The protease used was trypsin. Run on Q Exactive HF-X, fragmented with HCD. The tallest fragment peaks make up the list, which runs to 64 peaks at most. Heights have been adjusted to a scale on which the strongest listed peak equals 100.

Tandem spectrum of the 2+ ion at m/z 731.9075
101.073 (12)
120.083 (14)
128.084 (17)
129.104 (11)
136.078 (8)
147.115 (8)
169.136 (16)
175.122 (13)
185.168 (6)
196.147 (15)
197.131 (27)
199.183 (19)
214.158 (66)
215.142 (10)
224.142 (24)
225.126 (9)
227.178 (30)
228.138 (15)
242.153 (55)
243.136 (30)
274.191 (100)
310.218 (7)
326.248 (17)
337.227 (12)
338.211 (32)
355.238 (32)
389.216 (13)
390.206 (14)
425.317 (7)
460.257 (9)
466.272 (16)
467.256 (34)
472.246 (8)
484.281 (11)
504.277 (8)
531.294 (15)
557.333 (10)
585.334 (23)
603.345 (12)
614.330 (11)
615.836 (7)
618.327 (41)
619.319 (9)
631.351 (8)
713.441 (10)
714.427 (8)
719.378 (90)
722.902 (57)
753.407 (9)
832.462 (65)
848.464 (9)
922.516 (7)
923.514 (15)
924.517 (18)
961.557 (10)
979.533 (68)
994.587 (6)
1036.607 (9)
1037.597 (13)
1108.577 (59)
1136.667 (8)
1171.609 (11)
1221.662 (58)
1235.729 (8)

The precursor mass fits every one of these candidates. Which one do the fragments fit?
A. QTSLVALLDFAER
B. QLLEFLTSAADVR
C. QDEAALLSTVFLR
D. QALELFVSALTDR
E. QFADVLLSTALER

B. Matching b and y ions: 1 for A, 15 for B, 1 for C, 2 for D and 1 for E.

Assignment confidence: 99%
Assigned peaks: 101.073 a1 | 120.083 Imm-F | 175.122 y1 | 197.131 internal LT-H2O | 199.183 internal LL-CO | 214.158 a2 | 215.142 internal LT | 224.142 b2-H2O | 225.126 b2-NH3 | 227.178 internal LL | 242.153 b2 | 243.136 internal LE | 274.191 y2 | 337.227 b3-H2O | 338.211 b3-NH3 | 355.238 b3 | 389.216 y3 | 390.206 internal LEF | 460.257 y4 | 466.272 b4-H2O | 467.256 b4-NH3 | 484.281 b4 | 531.294 y5 | 614.330 b5-NH3 | 618.327 y6 | 631.351 b5 | 719.378 y7 | 722.902 p-H2O++ | 832.462 y8 | 979.533 y9 | 1108.577 y10 | 1171.609 b11-H2O | 1221.662 y11